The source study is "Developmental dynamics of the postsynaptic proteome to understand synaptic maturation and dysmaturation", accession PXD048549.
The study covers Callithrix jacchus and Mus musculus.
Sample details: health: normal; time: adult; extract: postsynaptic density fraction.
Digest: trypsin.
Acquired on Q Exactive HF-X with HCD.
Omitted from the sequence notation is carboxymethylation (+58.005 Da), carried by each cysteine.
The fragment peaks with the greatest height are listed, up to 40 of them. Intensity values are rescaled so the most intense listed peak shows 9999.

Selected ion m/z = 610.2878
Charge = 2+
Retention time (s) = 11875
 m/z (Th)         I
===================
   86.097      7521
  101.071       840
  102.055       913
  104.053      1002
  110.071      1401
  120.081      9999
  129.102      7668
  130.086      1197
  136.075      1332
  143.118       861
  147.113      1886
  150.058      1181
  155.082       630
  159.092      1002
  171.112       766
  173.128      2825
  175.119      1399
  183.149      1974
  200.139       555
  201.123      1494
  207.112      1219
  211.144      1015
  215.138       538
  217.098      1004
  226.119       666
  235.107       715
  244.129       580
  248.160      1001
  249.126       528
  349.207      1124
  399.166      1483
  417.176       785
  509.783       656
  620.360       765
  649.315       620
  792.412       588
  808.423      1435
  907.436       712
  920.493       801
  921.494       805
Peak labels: no ion series assigned
First choice: no reliable match